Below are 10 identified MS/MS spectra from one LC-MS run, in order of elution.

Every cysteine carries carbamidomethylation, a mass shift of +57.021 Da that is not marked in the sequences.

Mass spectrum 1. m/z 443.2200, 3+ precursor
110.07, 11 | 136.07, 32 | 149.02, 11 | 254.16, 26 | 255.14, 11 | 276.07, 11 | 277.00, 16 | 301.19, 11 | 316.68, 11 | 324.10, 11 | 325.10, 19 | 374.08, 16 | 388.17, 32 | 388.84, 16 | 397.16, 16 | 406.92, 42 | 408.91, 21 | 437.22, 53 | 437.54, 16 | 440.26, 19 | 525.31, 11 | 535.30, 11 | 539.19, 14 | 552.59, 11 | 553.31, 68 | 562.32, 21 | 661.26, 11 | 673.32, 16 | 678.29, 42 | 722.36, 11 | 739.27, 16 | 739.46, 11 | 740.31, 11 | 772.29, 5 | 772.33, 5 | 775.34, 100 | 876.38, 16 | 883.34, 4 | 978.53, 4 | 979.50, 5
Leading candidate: RTPPTPQDEMR, 90%
Formula: C54H90N18O19S
Order taken from the database: R1-P4, Q7-R11
Assigned peaks:
mz,ion
678.29,y5
775.34,y6
388.17,y6²⁺
876.38,y7
553.31,b5
661.26,y5-NH3
535.30,b5-H2O
316.68,b6-H2O²⁺
437.22,precursor-H2O³⁺
437.54,precursor-NH3³⁺

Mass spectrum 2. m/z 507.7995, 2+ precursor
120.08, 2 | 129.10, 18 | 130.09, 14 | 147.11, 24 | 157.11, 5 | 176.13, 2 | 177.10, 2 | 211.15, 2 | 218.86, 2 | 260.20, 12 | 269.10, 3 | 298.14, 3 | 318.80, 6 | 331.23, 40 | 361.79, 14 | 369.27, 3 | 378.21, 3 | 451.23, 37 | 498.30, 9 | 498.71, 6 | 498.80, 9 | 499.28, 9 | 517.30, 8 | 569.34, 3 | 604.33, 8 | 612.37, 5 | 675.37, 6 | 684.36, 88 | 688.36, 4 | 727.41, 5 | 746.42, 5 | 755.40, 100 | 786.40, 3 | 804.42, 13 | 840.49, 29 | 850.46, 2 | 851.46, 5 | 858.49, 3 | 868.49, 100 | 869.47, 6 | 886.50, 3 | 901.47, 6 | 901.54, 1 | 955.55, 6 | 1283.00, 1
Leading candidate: RLVEADALK, 99%
Formula: C44H79N13O14
Order taken from the database: L2-V3
Assigned peaks:
mz,ion
147.11,y1
260.20,y2
331.23,y3
517.30,y5
858.49,y8
369.27,b3
498.30,b4
569.34,b5
684.36,b6
755.40,b7
378.21,b7²⁺
868.49,b8
129.10,y1-H2O
130.09,y1-NH3
840.49,y8-H2O
850.46,b8-H2O
851.46,b8-NH3
727.41,a7
498.80,precursor-H2O²⁺
499.28,precursor-NH3²⁺

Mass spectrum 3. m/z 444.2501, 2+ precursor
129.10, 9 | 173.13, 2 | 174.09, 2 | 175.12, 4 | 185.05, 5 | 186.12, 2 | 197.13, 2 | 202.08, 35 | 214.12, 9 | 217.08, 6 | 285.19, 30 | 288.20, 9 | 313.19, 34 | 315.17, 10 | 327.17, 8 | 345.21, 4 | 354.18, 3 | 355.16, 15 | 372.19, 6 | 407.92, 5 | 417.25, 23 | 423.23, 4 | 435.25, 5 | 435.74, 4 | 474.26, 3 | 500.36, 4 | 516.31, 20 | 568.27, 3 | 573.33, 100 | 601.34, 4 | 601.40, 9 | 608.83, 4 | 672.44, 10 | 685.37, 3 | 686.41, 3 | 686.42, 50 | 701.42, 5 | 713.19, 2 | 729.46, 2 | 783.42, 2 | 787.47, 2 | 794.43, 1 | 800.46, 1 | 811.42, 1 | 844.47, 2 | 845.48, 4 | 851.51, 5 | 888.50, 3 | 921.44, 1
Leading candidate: SNLGVELR, 99%
Formula: C37H66N12O13
Order taken from the database: none
Assigned peaks:
mz,ion
175.12,y1
288.20,y2
417.25,y3
516.31,y4
573.33,y5
686.42,y6
800.46,y7
202.08,b2
315.17,b3
372.19,b4
783.42,y7-NH3
185.05,b2-NH3
354.18,b4-H2O
355.16,b4-NH3
435.25,precursor-H2O²⁺
435.74,precursor-NH3²⁺

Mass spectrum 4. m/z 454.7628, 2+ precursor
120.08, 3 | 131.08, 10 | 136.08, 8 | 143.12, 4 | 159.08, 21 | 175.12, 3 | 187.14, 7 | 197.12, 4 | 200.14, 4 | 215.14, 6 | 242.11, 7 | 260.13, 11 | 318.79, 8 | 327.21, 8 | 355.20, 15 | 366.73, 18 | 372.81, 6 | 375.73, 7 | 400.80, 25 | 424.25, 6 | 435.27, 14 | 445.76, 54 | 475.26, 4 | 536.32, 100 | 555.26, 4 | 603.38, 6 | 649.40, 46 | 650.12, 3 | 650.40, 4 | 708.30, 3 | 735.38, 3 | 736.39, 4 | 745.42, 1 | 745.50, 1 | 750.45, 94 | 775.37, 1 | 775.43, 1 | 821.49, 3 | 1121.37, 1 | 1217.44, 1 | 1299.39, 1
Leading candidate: SATLTFLR, 99%
Formula: C41H69N11O12
Order taken from the database: F6-R8
Assigned peaks:
mz,ion
435.27,y3
536.32,y4
649.40,y5
750.45,y6
375.73,y6²⁺
821.49,y7
159.08,b2
260.13,b3
366.73,y6-H2O²⁺
242.11,b3-H2O
355.20,b4-H2O
445.76,precursor-H2O²⁺
215.14,TL internal

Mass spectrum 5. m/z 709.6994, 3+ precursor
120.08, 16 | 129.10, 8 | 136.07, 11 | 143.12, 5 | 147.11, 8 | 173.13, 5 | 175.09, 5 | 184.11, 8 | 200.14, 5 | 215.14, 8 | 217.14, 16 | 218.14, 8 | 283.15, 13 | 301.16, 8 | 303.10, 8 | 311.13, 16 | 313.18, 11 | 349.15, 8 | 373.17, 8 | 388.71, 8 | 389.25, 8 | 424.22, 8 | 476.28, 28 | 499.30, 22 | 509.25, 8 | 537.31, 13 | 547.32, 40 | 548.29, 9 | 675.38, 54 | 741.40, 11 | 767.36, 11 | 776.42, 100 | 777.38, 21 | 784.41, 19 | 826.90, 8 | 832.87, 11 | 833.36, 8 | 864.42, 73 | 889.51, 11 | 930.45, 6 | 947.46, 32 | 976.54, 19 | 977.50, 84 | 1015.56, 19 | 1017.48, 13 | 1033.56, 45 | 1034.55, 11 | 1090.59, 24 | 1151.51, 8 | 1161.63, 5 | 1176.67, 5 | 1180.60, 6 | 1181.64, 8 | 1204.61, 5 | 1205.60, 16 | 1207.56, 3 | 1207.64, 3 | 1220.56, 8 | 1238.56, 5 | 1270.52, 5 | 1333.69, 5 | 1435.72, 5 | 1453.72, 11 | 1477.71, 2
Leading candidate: DKVQQANYFGSLTQASTIR, 99%
Formula: C92H147N27O31
Order taken from the database: D1-Y8, T17-R19
Assigned peaks:
mz,ion
389.25,y3
476.28,y4
547.32,y5
675.38,y6
776.42,y7
889.51,y8
976.54,y9
1033.56,y10
947.46,b8
1015.56,y10-H2O
767.36,b7-NH3
1220.56,b11-H2O
349.15,ANY internal
120.08,F immonium
136.07,Y immonium
Looks chimeric with: QAGALLSYDPNLR, 2+, precursor 709.37. Ions: y4 499.30, y6 777.38, y7 864.42, y8 977.50, y9 1090.59, y10 1161.63

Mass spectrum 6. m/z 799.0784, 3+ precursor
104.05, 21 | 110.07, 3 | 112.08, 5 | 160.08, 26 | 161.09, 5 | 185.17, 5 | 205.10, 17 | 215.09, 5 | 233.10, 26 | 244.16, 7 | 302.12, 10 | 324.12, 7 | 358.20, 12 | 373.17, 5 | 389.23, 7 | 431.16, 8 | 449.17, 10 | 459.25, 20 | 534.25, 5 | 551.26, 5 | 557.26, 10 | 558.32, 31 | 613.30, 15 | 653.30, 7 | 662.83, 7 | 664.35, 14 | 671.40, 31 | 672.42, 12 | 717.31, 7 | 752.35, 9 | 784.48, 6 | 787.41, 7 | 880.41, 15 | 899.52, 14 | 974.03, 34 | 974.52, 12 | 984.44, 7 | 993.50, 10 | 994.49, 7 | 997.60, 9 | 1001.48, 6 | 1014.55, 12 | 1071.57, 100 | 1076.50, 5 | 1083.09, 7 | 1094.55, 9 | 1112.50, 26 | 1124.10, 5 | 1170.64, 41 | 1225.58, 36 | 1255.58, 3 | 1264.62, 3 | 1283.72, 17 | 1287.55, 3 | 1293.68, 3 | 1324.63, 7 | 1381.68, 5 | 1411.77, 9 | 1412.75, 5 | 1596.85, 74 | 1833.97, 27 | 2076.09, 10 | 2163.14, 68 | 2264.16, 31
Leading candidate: MTSEIGEHVQIVGDDLLVTNPK, 99%
Formula: C103H171N27O36S
Order taken from the database: G6-V9, D15-L16, P21-K22
Assigned peaks:
mz,ion
244.16,y2
358.20,y3
459.25,y4
558.32,y5
671.40,y6
899.52,y8
1014.55,y9
1071.57,y10
1170.64,y11
1283.72,y12
1411.77,y13
1833.97,y17
974.03,y18²⁺
2076.09,y19
2163.14,y20
2264.16,y21
233.10,b2
449.17,b4
984.44,b9
1112.50,b10
1225.58,b11
613.30,b11²⁺
1324.63,b12
662.83,b12²⁺
1381.68,b13
215.09,b2-H2O
302.12,b3-H2O
431.16,b4-H2O
205.10,a2
104.05,M immonium
110.07,H immonium

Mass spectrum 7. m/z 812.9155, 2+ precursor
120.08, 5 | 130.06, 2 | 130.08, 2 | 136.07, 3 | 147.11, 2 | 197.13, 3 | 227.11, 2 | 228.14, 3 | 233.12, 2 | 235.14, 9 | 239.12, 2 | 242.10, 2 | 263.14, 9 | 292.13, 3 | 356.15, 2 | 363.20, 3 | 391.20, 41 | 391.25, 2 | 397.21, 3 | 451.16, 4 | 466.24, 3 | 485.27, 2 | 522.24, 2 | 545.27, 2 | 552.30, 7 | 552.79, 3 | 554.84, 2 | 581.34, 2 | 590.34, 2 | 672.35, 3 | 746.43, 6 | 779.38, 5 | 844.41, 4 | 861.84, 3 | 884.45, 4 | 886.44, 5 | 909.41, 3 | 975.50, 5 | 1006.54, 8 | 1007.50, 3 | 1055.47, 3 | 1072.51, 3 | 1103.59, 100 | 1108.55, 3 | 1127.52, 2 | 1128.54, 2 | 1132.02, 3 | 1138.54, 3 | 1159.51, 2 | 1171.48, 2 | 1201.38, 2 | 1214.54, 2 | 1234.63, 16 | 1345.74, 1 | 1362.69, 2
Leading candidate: VYQMPPYGVQAMLK, 90%
Formula: C75H117N17O19S2
Order taken from the database: V1-Y2, P6-Y7, G8-V9, Q10-K14
Assigned peaks:
mz,ion
590.34,y5
746.43,y7
1006.54,y9
1103.59,y10
552.30,y10²⁺
1234.63,y11
1362.69,y12
263.14,b2
391.20,b3
522.24,b4
235.14,a2
363.20,a3
228.14,VQ internal
136.07,Y immonium

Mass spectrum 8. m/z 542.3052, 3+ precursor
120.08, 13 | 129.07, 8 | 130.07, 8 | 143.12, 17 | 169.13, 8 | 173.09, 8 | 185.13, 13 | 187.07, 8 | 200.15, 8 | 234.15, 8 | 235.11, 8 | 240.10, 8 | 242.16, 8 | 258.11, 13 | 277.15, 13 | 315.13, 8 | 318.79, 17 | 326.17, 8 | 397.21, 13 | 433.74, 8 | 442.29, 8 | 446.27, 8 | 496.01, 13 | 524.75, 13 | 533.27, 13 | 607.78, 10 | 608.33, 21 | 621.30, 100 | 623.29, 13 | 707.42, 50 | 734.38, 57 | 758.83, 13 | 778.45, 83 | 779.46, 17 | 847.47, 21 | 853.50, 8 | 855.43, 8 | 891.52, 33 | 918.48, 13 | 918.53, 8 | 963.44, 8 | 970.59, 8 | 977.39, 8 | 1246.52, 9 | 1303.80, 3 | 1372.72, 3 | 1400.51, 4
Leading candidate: SHPDLAILAVNTFVK, 90%
Formula: C75H121N19O21
Order taken from the database: S1-A6, N11-K15
Assigned peaks:
mz,ion
608.33,y5
707.42,y6
778.45,y7
891.52,y8
446.27,y8²⁺
621.30,b6
734.38,b7
847.47,b8
326.17,PDL internal
397.21,PDLA internal

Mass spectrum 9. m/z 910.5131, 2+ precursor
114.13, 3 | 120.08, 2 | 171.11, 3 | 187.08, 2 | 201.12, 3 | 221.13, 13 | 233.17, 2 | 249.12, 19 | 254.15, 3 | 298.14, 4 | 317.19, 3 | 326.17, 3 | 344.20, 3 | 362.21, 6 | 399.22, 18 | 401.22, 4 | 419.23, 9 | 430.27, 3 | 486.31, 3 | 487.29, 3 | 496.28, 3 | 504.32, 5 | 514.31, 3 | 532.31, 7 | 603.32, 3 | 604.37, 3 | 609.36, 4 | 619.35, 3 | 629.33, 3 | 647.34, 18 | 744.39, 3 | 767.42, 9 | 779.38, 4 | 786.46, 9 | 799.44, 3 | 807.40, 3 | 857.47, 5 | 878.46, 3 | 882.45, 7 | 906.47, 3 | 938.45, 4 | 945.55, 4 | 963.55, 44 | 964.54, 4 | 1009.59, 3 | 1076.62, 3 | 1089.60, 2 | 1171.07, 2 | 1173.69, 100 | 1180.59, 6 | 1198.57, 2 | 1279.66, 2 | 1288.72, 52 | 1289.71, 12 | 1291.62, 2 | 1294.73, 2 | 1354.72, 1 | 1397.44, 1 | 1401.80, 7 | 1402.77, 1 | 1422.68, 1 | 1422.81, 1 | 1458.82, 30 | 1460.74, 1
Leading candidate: TFIGLDPIPVYTVGSIK, 99%
Formula: C87H138N18O24
Order taken from the database: T1-F2, P9-V10, T12-K17
Assigned peaks:
mz,ion
604.37,y6
767.42,y7
963.55,y9
1076.62,y10
1173.69,y11
1288.72,y12
1401.80,y13
1458.82,y14
786.46,y15²⁺
249.12,b2
362.21,b3
419.23,b4
532.31,b5
647.34,b6
744.39,b7
857.47,b8
945.55,y9-H2O
344.20,b3-H2O
401.22,b4-H2O
514.31,b5-H2O
629.33,b6-H2O
221.13,a2
504.32,a5
171.11,IG internal
201.12,TV internal
326.17,LDP internal
399.22,IGLD internal
120.08,F immonium

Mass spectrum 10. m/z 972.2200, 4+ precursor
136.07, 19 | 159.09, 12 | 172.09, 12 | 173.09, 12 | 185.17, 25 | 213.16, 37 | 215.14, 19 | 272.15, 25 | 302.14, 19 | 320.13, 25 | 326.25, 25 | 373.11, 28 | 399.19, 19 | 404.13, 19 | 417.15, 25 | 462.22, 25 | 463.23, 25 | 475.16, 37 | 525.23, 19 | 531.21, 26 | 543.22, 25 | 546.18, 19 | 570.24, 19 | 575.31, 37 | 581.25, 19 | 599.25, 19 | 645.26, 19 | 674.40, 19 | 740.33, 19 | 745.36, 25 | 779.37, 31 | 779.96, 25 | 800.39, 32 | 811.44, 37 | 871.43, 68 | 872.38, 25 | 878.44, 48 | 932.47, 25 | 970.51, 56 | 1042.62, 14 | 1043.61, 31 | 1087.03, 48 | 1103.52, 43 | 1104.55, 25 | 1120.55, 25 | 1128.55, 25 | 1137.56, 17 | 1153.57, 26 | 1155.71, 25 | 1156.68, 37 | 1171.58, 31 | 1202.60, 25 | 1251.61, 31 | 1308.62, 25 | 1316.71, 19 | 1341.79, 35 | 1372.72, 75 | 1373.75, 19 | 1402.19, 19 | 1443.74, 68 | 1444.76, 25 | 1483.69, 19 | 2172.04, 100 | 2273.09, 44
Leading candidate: LVLACGGEAVNSVDDLTPDCLGWAGLVYEHVLGEEK, 90%
Formula: C170H265N43O57S2
Order taken from the database: L1-V2, A4-E8, N11-S12, D14-L16, P18-W23, G25-L26, Y28-E29, H30-V31, G33-K36
Assigned peaks:
mz,ion
462.22,y4
575.31,y5
811.44,y7
1103.52,y9
1202.60,y10
1372.72,y12
1443.74,y13
2172.04,y19
2273.09,y20
1308.62,y23²⁺
213.16,b2
326.25,b3
800.39,b8
871.43,b9
970.51,b10
1171.58,b12
1128.55,y20-NH3²⁺
1153.57,b12-H2O
1483.69,b15-NH3
185.17,a2
215.14,LT internal
543.22,PDCLG internal
136.07,Y immonium

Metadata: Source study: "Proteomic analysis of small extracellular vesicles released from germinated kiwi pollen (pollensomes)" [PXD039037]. Derived from Actinidia chinensis. Recorded for this sample: material: extracellular vesicles from pollen; treatment: germinated pollen; medium: germination medium (10% sucrose, boric acid, calcium nitrate). Proteins were proteolysed with trypsin. Acquired on TripleTOF 6600.